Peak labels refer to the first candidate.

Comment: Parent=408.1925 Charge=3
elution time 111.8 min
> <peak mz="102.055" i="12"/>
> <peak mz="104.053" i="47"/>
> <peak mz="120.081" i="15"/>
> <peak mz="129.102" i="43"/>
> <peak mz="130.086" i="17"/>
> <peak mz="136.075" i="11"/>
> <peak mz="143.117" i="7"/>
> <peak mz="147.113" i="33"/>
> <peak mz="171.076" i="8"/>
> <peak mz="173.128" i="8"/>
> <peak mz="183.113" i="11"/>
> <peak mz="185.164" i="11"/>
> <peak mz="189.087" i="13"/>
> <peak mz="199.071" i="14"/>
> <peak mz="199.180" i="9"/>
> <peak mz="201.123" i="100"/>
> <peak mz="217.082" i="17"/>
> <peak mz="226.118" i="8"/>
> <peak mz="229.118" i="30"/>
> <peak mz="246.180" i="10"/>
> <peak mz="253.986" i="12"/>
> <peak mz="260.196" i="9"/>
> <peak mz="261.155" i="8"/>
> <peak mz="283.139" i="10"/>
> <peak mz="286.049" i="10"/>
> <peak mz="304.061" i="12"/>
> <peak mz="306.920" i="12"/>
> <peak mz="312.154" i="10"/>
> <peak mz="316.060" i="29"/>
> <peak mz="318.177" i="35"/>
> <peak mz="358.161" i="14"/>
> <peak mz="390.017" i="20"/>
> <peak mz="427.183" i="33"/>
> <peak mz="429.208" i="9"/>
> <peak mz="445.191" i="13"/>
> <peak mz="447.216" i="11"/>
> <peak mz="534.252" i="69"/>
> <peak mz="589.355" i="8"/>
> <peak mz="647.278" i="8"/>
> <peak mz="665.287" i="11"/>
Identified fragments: E immonium 102.06; M immonium 104.05; y1-H2O 129.10; y1-NH3 130.09; y1 147.11; int ES-CO 189.09; int ES-H2O 199.07; a2 201.12; int ES 217.08; b2 229.12; y2 261.16; y3 318.18; b3 358.16; b4-H2O 427.18; y4-H2O 429.21; b4 445.19; y4 447.22; y5 534.25; y6-H2O 647.28; y6 665.29
Peptide matches:
#1 DIESLMSEGNK - 0.99
Modified residues: none
Formula: C49H83N13O21S
Calculated monoisotopic mass: 1221.5547 Da
Precursor error: +0.8 ppm
Bonds covered: 9 of 10
Order not fixed by the main ion series: D1-I2

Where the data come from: The sample comes from Homo sapiens. Sample details: material: colorectal tissue, microdissected cells (FFPE); clinical group: adenoma. Fragmentation was carried out by HCD.